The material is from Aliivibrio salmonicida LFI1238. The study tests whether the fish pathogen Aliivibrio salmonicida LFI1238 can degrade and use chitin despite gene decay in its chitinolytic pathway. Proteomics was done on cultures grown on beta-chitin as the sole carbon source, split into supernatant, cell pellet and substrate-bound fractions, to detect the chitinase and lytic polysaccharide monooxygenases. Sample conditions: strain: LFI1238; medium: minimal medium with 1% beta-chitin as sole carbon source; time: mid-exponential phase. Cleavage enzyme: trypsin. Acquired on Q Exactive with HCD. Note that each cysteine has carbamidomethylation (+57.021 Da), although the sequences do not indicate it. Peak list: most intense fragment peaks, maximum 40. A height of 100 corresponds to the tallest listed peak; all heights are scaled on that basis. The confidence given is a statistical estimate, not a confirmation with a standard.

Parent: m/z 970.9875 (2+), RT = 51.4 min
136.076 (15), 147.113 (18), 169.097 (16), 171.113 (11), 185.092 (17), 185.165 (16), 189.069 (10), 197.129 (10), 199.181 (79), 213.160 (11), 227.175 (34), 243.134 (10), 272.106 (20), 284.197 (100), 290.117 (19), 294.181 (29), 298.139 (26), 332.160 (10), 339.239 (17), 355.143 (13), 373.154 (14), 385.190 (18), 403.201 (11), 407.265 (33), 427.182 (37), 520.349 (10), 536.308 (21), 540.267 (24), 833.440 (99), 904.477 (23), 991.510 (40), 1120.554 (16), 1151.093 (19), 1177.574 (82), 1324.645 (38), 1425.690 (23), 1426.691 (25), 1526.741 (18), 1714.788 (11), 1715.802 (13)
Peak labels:
147.113: y1 +K
294.181: y2 +F
407.265: y3 +L
536.308: y4 +E
833.440: y7 +PAE
904.477: y8 +A
991.510: y9 +S
1120.554: y10 +E
1177.574: y11 +G
1324.645: y12 +F
1425.690: y13 +T
1526.741: y14 +T
1714.788: y16 +GM
227.175: b2 +II
284.197: b3 +G
199.181: a2
169.097: int(AP)
171.113: int(IG)
189.069: int(GM)
243.134: int(EL)
272.106: int(GMT-H2O)
290.117: int(GMT)
298.139: int(PAE)
403.201: int(IGMT)
427.182: int(PAEE)
540.267: int(PAEEL)
1426.691: y13 isotope
1715.802: y16 isotope
Potential peptides: {"IIGMTTFGESAPAEELFK": "firm, 99%"}
Elemental formula: C88H137N19O28S; Theoretical neutral mass: 1939.9601 Da; Backbone bonds with an ion: 14 of 17; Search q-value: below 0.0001; From protein: Transketolase (tktA, B6ERE1)